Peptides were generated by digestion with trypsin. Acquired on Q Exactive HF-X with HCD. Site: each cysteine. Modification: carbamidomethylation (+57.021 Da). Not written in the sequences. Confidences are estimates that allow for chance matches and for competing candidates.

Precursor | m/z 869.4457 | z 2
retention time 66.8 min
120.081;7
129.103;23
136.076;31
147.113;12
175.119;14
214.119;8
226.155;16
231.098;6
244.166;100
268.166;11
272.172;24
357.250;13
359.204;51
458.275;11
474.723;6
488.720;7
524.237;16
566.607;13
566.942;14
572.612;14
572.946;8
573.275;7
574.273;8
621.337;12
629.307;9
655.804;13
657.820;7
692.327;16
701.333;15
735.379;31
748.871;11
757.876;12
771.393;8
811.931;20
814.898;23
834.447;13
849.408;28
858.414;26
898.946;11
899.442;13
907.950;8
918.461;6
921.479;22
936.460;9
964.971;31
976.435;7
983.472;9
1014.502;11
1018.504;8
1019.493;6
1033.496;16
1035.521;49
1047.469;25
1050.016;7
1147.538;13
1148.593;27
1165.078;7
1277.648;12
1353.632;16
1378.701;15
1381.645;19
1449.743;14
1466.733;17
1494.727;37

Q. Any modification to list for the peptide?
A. None.

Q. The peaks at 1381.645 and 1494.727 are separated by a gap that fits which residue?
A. The difference is 113.082, which corresponds to leucine or isoleucine (L/I), residue mass 113.084.

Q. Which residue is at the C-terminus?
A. Lysine, symbol K.

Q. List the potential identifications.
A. DIREASVFDNYALPK
Reliability: 0.99
Also possible: none

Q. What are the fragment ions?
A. 147.113 is y1, 244.166 is y2, 357.250 is y3, 811.931 is y14^2+, 771.393 is b7, 918.461 is b8, 1033.496 is b9, 1147.538 is b10, 574.273 is b10^2+, 655.804 is b11^2+, 1381.645 is b12, 1494.727 is b13, 129.103 is y1-18, 226.155 is y2-18, 1466.733 is a13, 120.081 is imm. F, 136.076 is imm. Y

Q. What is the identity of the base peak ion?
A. m/z 244.166 corresponds to y2, i.e. the last 2 residues (PK), charge 1+.

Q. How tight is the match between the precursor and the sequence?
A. The error is +2.0 ppm, given a calculated m/z of 869.4440.

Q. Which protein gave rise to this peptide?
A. 40S ribosomal protein S26 (Esi_0072_0068, D8LSF3), residues 52 to 66.